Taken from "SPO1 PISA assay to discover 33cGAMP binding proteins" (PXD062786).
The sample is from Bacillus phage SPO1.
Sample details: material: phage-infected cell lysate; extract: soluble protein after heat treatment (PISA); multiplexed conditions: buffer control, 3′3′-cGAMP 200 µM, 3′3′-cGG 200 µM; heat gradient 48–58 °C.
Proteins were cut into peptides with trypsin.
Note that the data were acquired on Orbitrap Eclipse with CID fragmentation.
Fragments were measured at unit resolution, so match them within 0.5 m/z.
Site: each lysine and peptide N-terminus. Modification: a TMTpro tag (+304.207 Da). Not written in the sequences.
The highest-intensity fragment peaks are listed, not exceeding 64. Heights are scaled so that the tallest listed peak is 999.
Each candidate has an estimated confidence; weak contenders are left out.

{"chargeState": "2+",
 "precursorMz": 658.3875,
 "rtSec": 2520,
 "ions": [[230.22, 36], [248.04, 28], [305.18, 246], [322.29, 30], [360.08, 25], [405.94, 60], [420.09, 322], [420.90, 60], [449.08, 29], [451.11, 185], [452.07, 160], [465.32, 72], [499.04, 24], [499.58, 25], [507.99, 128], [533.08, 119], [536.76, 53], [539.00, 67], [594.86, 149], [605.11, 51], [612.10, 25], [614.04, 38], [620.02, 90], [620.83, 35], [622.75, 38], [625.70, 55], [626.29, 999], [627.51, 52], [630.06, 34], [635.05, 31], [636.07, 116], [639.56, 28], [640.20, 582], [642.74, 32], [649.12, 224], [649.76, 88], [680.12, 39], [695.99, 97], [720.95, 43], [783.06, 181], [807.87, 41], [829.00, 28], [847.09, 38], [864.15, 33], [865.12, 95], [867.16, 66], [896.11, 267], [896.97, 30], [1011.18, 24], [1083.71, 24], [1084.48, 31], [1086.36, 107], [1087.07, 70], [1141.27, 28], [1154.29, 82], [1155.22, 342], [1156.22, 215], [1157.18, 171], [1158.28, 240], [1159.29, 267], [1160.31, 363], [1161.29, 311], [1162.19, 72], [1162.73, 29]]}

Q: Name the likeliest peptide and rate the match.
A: DISTSGK (very strong)

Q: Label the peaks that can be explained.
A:
* 451.11 = y1
* 507.99 = y2
* 695.99 = y4
* 783.06 = y5
* 896.11 = y6
* 420.09 = b1
* 533.08 = b2
* 620.02 = b3
* 720.95 = b4
* 865.12 = b6
* 847.09 = b6-H2O
* 649.12 = p-H2O 2+
* 420.90 = b1 M+1
* 620.83 = b3 M+1
* 896.97 = y6 M+1

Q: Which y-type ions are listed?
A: y1, y2, y4, y5 and y6.